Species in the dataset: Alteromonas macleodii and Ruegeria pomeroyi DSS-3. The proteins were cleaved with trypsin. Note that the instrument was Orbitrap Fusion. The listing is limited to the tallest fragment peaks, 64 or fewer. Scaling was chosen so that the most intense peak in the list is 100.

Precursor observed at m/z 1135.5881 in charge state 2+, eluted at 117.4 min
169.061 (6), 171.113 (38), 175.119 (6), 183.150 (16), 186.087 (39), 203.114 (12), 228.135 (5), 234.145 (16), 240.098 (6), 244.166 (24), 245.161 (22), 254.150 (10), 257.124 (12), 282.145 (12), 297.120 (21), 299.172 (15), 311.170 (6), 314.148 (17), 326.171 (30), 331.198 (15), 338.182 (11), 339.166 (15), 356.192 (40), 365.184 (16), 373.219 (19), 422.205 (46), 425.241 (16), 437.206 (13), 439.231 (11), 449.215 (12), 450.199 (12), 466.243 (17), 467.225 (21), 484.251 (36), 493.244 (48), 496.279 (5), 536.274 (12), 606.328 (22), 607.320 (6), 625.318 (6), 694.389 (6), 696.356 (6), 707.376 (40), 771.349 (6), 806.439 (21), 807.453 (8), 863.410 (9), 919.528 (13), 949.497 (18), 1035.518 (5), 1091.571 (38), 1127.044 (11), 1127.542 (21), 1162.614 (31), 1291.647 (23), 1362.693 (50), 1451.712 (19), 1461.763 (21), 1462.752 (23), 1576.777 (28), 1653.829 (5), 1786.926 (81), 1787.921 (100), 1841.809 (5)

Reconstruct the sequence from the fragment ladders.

The neutral mass of the precursor (m/z 1135.5881, 2+) is 2269.162 Da.

Reading the y ions from the C-terminus, with water plus a proton (19.018) as the start:
y2 234.145: +215.127 = a gap that could be K + S
y3 365.184: +131.039 = M
y4 422.205: +57.021 = G
y5 493.244: +71.039 = A
y6 606.328: +113.084 = L/I
y7 707.376: +101.048 = T
y8 806.439: +99.063 = V
y9 919.528: +113.089 = L/I
y11 1091.571: +172.043 = a gap that could be D + G
y12 1162.614: +71.043 = A
y13 1291.647: +129.033 = E
y14 1362.693: +71.046 = A
y15 1461.763: +99.070 = V
y16 1576.777: +115.014 = D
y18 1786.926: +210.149 = a gap that could be L/I + P
Beyond the last y ion, up to the whole peptide (MH+): 483.24 = a gap, left open

b series, read from the N-terminus, beginning at a proton (1.007):
b2 171.113: +170.106 = a gap that could be A + V, or G + L/I
b3 228.135: +57.022 = G
b4 356.192: +128.057 = Q
b5 484.251: +128.059 = Q
b7 694.389: +210.138 = a gap that could be L/I + P

That gives [gap 170.106]GQQ[gap 210.138]DVAEA[gap 172.043]LVTLAGM[gap 215.127]; these steps do not settle the rest. Mass does not tell L from I, so L stands for either.

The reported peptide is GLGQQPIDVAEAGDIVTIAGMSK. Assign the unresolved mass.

The gap of 170.106 is GL, calculated 170.106.
The gap of 210.138 is PI, calculated 210.137.
The gap of 172.043 is GD, calculated 172.048.
The gap of 215.127 is SK, calculated 215.127.
Peptide mass: 2269.162 Da (calculated).

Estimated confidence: very high
Identified fragments: 171.113 -> b2 | 186.087 -> internal-GQ | 228.135 -> b3 | 234.145 -> y2 | 257.124 -> internal-QQ | 299.172 -> internal-LGQ | 314.148 -> internal-GQQ | 326.171 -> internal-PID | 338.182 -> b4-H2O | 339.166 -> b4-NH3 | 356.192 -> b4 | 365.184 -> y3 | 422.205 -> y4 | 425.241 -> internal-PIDV | 466.243 -> b5-H2O | 467.225 -> b5-NH3 | 484.251 -> b5 | 493.244 -> y5 | 496.279 -> internal-PIDVA | 606.328 -> y6 | 625.318 -> internal-PIDVAE | 694.389 -> b7 | 707.376 -> y7 | 806.439 -> y8 | 919.528 -> y9 | 1091.571 -> y11 | 1162.614 -> y12 | 1291.647 -> y13 | 1362.693 -> y14 | 1461.763 -> y15 | 1576.777 -> y16 | 1786.926 -> y18 | 1787.921 -> y18 isotope